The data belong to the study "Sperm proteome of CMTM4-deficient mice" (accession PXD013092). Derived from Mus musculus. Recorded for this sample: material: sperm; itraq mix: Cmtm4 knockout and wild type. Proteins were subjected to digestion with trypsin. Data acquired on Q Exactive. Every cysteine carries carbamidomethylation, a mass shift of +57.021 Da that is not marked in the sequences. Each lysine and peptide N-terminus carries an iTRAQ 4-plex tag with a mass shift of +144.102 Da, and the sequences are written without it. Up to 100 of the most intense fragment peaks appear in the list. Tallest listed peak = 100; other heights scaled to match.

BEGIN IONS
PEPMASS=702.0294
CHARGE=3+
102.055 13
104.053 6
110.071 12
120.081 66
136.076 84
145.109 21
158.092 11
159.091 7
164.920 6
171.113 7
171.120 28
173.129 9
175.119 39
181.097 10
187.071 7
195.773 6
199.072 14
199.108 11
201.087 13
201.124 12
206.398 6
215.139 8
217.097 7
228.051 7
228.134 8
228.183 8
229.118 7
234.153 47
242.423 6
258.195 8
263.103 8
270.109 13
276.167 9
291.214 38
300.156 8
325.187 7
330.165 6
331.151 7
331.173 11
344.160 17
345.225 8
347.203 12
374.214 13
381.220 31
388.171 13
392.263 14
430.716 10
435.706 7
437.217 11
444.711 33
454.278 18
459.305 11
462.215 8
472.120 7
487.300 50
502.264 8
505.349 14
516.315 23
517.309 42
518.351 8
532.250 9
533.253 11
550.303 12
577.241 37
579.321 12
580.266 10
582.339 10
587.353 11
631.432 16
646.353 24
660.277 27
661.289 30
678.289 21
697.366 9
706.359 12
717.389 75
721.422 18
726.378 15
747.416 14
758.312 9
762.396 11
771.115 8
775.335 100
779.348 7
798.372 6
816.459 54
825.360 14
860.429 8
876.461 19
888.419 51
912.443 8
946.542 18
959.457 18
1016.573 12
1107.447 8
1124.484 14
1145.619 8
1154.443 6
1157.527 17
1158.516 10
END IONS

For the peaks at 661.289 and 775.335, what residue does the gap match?
The spacing comes out at 114.046. That corresponds to asparagine (N), residue mass 114.043.

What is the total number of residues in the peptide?
19 residues long.

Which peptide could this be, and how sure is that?
DTNGENIAESLVAEGLATR (99%)

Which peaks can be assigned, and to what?
775.34 (b6), 717.39 (y7), 816.46 (y8), 888.42 (b7), 517.31 (y5), 175.12 (y1), 661.29 (b5), 646.35 (y6), 145.11 (cleaved tag), 959.46 (b8), 1157.53 (b10-H2O), 102.06 (immonium E), 1016.57 (y10), 347.20 (y3), 158.09 (y1-NH3), 276.17 (y2), 532.25 (b4), 758.31 (b6-NH3), 860.43 (a7), 1145.62 (y11), 300.16 (VAE internal), 330.17 (ESL internal)

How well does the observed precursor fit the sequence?
Calculated m/z 702.0261 implies an error of +4.7 ppm.

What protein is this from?
Staphylococcal nuclease domain-containing protein 1 (Snd1, Q78PY7), residues 117 to 135.